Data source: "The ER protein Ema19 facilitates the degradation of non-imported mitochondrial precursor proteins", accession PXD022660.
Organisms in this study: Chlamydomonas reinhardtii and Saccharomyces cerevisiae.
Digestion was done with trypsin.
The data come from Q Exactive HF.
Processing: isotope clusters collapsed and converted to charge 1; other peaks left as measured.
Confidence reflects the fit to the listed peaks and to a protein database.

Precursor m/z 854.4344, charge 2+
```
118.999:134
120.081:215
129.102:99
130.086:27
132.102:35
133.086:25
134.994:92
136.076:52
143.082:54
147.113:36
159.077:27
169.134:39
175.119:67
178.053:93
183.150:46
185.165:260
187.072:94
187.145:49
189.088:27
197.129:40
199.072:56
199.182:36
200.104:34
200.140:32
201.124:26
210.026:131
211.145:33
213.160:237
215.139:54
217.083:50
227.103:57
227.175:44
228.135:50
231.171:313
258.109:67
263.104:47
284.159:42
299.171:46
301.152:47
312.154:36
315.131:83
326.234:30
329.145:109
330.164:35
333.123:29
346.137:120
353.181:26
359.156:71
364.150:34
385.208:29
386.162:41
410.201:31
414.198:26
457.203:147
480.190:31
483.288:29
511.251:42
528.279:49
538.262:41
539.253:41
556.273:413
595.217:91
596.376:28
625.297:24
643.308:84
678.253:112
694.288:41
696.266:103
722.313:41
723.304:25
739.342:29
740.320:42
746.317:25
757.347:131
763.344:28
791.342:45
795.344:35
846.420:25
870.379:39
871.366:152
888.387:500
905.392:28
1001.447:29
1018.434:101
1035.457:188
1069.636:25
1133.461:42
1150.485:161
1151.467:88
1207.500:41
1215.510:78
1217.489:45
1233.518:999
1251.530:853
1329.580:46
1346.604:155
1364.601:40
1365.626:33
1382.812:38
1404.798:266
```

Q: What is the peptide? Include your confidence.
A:
#1 AAGEQVSNMFDTILVL (firm)

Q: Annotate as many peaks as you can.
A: Imm-F = 120.08; y1 = 132.10; b2 = 143.08; int GE-CO = 159.08; int GE = 187.07; int TI-CO = 187.15; int DT-CO = 189.09; int TI-H2O = 197.13; int DT-H2O = 199.07; int IL-CO = 199.18; b3 = 200.10; int QV-CO = 200.14; y2-H2O = 213.16; int TI = 215.14; int DT = 217.08; int IL = 227.18; int QV = 228.14; y2 = 231.17; int EQ = 258.11; int FD = 263.10; a4 = 301.15; int DTI-H2O = 312.15; int GEQ = 315.13; b4 = 329.15; int DTI = 330.16; int SNM = 333.12; int FDT-H2O = 346.14; int FDT = 364.15; int GEQV = 414.20; b5 = 457.20; int SNMF = 480.19; a6 = 528.28; b6-H2O = 538.26; b6 = 556.27; b7-H2O = 625.30; b7 = 643.31; b8-H2O = 739.34; b8-NH3 = 740.32; b8 = 757.35; b9-H2O = 870.38; b9-NH3 = 871.37; b9 = 888.39; b10-NH3 = 1018.43; b10 = 1035.46; b11-NH3 = 1133.46; b11 = 1150.49; b12-H2O = 1233.52; b12 = 1251.53; b13-H2O = 1346.60

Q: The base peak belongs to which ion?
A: The signal at m/z 1233.518 is annotated b12-H2O: the first 12 residues (AAGEQVSNMFDT), charge 1+ after loss of water.